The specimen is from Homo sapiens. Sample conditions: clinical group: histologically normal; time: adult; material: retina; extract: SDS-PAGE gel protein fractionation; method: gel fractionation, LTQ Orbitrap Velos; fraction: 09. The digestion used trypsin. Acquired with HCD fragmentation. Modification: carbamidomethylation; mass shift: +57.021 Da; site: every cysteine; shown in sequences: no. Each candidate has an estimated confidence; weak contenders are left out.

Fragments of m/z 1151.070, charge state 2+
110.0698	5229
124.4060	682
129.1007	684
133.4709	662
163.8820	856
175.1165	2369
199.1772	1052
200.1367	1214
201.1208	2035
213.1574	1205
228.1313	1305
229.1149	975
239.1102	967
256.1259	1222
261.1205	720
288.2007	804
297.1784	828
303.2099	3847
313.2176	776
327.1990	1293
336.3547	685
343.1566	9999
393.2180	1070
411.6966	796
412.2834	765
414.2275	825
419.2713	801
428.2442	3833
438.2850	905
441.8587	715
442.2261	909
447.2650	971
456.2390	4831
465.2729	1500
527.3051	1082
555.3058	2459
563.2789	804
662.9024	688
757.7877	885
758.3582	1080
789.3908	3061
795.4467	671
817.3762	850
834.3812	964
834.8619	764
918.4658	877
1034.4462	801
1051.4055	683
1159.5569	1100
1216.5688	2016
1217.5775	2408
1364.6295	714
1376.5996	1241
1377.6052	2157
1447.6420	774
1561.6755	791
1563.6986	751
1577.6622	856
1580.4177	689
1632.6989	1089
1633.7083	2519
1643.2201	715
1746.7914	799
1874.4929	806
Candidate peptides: {"DLGGIVLANACGPCIGQWDRK isolated at M+1": 0.85}
Modifications: only the fixed ones; Calculated mass: 2299.1202 Da; Share of listed intensity explained: 48%; Bond coverage: 11 of 20; Protein's organism: Homo sapiens
Ion assignments:
110.0698	5229 (unassigned)
124.4060	682 (unassigned)
129.1007	684 (y1-H2O)
133.4709	662 (unassigned)
163.8820	856 (unassigned)
175.1165	2369 (unassigned)
199.1772	1052 (unassigned)
200.1367	1214 (unassigned)
201.1208	2035 (a2)
213.1574	1205 (unassigned)
228.1313	1305 (internal-LGG)
229.1149	975 (b2)
239.1102	967 (unassigned)
256.1259	1222 (unassigned)
261.1205	720 (unassigned)
288.2007	804 (unassigned)
297.1784	828 (unassigned)
303.2099	3847 (y2)
313.2176	776 (unassigned)
327.1990	1293 (internal-GGIV)
336.3547	685 (unassigned)
343.1566	9999 (b4)
393.2180	1070 (unassigned)
411.6966	796 (unassigned)
412.2834	765 (unassigned)
414.2275	825 (unassigned)
419.2713	801 (unassigned)
428.2442	3833 (a5)
438.2850	905 (unassigned)
441.8587	715 (unassigned)
442.2261	909 (unassigned)
447.2650	971 (unassigned)
456.2390	4831 (b5)
465.2729	1500 (unassigned)
527.3051	1082 (unassigned)
555.3058	2459 (b6)
563.2789	804 (unassigned)
662.9024	688 (unassigned)
757.7877	885 (unassigned)
758.3582	1080 (unassigned)
789.3908	3061 (y6)
795.4467	671 (unassigned)
817.3762	850 (unassigned)
834.3812	964 (unassigned)
834.8619	764 (unassigned)
918.4658	877 (unassigned)
1034.4462	801 (unassigned)
1051.4055	683 (unassigned)
1159.5569	1100 (y9)
1216.5688	2016 (y10)
1217.5775	2408 (y10 M+1)
1364.6295	714 (unassigned)
1376.5996	1241 (y11)
1377.6052	2157 (y11 M+1)
1447.6420	774 (y12)
1561.6755	791 (y13)
1563.6986	751 (unassigned)
1577.6622	856 (unassigned)
1580.4177	689 (unassigned)
1632.6989	1089 (unassigned)
1633.7083	2519 (unassigned)
1643.2201	715 (unassigned)
1746.7914	799 (unassigned)
1874.4929	806 (unassigned)